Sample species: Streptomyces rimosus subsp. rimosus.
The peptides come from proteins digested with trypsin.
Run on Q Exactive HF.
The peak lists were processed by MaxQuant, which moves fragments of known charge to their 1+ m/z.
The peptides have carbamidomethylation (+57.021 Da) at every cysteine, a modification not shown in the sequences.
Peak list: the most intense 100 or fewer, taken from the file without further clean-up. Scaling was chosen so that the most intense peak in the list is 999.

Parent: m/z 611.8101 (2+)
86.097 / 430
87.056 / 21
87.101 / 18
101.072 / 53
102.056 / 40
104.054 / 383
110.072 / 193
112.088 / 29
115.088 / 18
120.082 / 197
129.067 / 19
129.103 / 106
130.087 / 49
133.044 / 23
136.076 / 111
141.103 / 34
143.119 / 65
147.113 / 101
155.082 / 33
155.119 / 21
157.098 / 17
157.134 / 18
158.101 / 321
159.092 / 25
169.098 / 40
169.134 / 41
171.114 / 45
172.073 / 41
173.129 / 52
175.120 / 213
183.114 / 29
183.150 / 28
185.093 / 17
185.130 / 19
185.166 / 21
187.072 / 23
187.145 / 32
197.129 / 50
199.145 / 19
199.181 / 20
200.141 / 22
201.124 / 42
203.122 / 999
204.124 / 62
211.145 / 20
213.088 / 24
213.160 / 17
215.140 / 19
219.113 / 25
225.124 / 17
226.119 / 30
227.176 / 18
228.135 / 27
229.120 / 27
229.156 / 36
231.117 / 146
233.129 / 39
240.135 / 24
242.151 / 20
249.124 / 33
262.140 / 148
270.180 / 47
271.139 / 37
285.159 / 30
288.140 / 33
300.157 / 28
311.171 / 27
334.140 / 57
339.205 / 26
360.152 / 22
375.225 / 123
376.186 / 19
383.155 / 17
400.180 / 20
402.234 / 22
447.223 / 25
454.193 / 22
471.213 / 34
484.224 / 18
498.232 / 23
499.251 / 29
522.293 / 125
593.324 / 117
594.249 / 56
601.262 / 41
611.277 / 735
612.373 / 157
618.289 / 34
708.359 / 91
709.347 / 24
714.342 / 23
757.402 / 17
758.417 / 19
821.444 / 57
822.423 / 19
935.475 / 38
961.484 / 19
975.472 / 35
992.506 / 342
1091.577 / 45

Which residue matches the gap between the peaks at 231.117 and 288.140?
Gap: 57.023 | Match: glycine (G) | Residue mass: 57.021

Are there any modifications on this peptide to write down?
No, none to report.

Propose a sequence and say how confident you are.
MVGNLDAFLDK
How sure: very strong
Could also be: none close

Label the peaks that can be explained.
86.097 [immonium L/I], 87.056 [immonium N], 87.101 [immonium L/I isotope], 104.054 [immonium M], 120.082 [immonium F], 129.103 [y1-18], 130.087 [y1-17], 147.113 [y1], 157.098 [int. VG], 172.073 [int. GN], 187.072 [int. DA], 200.141 [int. NL-28], 201.124 [int. LD-28], 203.122 [a2], 204.124 [a2 isotope], 219.113 [int. AF], 228.135 [int. NL], 229.120 [int. LD], 231.117 [b2], 262.140 [y2], 271.139 [int. VGN], 285.159 [int. GNL], 288.140 [b3], 300.157 [int. LDA], 334.140 [int. DAF], 375.225 [y3], 376.186 [int. FLD], 447.223 [int. LDAF], 522.293 [y4], 708.359 [y6], 821.444 [y7], 961.484 [b9], 992.506 [y9], 1091.577 [y10]

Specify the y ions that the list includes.
y1, y2, y3, y4, y6, y7, y9 and y10.

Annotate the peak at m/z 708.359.
What appears at m/z 708.359 is y6, namely the last 6 residues (DAFLDK), charge 1+.

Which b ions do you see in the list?
b2, b3 and b9.